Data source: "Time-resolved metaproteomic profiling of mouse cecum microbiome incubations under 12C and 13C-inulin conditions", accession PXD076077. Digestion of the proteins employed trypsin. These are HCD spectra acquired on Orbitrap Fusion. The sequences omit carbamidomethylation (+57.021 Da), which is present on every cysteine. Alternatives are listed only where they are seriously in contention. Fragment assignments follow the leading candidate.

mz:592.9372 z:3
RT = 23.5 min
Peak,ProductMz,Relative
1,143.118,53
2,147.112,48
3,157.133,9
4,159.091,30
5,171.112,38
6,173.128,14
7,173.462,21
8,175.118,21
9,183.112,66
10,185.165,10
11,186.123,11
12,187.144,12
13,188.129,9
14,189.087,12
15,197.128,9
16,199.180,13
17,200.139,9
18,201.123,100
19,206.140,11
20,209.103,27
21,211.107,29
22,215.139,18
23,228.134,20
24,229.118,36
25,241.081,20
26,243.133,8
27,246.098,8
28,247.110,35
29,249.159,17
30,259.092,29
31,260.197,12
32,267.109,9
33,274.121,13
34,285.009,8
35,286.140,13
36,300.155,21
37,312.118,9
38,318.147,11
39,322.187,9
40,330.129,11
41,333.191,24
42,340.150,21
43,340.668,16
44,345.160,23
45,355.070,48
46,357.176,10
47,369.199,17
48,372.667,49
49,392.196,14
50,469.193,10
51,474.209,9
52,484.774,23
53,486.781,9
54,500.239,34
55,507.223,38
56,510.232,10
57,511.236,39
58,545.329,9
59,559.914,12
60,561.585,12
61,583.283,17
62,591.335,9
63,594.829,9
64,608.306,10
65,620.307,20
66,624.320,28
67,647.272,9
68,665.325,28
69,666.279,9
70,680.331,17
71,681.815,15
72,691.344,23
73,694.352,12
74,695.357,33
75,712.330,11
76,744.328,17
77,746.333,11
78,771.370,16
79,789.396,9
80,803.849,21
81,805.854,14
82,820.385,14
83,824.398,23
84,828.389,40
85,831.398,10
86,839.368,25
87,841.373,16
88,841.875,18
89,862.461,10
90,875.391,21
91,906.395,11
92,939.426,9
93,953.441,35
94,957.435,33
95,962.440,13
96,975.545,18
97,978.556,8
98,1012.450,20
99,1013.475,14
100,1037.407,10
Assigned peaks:
y1+	147.11
y2+	333.19
y4+	583.28
y5+	712.33
y6+	875.39
y7+	1012.45
y10++	681.82
y11++	746.33
y12++	803.85
y13++	839.37
y13+++	559.91
b2+	171.11
b3+	286.14
b6+	666.28
a2+	143.12
imm. W	159.09
Putative IDs:
  VADEHNVHYESYWK, 0.99
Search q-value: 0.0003; Order taken from the database: H5-N6, S11-Y12